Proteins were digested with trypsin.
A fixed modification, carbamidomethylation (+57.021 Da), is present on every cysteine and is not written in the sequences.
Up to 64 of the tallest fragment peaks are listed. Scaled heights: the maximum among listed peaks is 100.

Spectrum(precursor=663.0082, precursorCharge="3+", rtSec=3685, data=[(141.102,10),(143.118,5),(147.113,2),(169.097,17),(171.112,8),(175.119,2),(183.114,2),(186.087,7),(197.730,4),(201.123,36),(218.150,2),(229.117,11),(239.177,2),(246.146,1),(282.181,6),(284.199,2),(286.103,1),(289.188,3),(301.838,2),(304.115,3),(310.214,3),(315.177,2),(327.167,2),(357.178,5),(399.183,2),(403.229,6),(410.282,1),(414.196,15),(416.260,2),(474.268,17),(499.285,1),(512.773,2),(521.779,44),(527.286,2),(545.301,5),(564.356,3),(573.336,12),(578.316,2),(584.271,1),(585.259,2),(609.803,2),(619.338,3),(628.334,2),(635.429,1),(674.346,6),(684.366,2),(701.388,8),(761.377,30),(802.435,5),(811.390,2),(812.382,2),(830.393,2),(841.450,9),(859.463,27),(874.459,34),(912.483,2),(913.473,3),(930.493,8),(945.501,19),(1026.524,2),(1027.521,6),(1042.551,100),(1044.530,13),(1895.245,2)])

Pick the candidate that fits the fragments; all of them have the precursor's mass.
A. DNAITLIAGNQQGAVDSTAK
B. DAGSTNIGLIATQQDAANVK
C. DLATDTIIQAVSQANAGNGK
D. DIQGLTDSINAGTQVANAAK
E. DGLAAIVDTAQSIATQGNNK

DIQGLTDSINAGTQVANAAK, candidate D. Matched fragment ions of the b and y series: 4 for A, 1 for B, 3 for C, 17 for D and 2 for E.

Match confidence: 99%
Peak identities: y1 = 147.113, y2 = 218.150, y3 = 289.188, y4 = 403.229, y5 = 474.268, y6 = 573.336, y7 = 701.388, y8 = 802.435, y9 = 859.463, y10 = 930.493, y11 = 1044.530, b2 = 229.117, b3 = 357.178, b4 = 414.196, b5 = 527.286, b6 = 628.334, b8 = 830.393, y7-17 = 684.366, y9-18 = 841.450, y10-18 = 912.483, y10-17 = 913.473, y11-18 = 1026.524, y11-17 = 1027.521, b8-18 = 812.382, a2 = 201.123, a5 = 499.285, TDS-18 internal = 286.103, TDS internal = 304.115
Probably co-isolated: GLIPALSEEQLR (2+, m/z 663.37): b2 = 171.112, y1 = 175.119, b3 = 284.199, y3 = 416.260, y4 = 545.301, y5 = 674.346, y6 = 761.377, y7 = 874.459, y8 = 945.501, y9 = 1042.551